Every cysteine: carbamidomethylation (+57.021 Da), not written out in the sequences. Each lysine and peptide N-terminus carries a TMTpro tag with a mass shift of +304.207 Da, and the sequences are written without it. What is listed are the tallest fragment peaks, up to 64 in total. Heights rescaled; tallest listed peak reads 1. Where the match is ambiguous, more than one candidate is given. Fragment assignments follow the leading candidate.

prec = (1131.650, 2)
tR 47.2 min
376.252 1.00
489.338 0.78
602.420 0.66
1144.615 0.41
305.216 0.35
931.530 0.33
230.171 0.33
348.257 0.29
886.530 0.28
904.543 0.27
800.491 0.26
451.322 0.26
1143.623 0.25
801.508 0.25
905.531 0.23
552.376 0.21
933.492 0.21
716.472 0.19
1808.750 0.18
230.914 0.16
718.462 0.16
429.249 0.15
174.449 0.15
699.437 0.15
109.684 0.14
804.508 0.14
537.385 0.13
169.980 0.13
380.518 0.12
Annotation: y1 +K at 451.32, y2 +T at 552.38, y3 +F at 699.44, y4 +T at 800.49, b1 +A at 376.25, b2 +I at 489.34, b3 +I at 602.42, b4 +N at 716.47, b6 +ST at 904.54, b6-H2O at 886.53, a1 at 348.26, tag ion at 305.22
Rank 1: AIINSTVTPNM(+15.99)TFTK [fairly confident]
Chemical formula: C88[13C]14H170N20[15N]4O30S | Explained intensity: 58% | Cleavages seen: 9 of 14 | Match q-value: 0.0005 | Neutral mass: 2261.285 Da | Residues the ladder does not order: S5-T6, V7-M11

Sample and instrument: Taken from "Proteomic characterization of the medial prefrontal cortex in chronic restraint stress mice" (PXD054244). The sample was taken from Mus musculus. Sample details: material: medial prefrontal cortex. The digest was prepared with trypsin. The experiment used Orbitrap Fusion Lumos as its mass spectrometer.